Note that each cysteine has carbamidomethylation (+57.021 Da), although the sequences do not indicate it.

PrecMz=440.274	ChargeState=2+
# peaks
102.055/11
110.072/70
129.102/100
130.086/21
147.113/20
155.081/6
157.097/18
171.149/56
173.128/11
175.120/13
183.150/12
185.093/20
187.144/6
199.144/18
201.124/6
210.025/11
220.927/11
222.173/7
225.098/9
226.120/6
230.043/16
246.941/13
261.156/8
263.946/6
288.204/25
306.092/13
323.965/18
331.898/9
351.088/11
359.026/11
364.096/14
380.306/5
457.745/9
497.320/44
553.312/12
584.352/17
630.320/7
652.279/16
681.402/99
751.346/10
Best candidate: VVPSPRPK
Confidence in the match: 0.95
Formula: C40H70N12O10
Monoisotopic mass: 878.5338 Da
Order not fixed by the main ion series: P5-P7
Peaks accounted for: 129.102 -> y1-H2O, 681.402 -> y6, 171.149 -> a2, 497.320 -> y4, 130.086 -> y1-NH3, 147.113 -> y1, 199.144 -> b2, 584.352 -> y5

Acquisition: Cleaved with trypsin. For these measurements the instrument was Orbitrap Fusion. These are deconvoluted peaks, so an ion of higher charge, the precursor included, can appear at its 1+ m/z.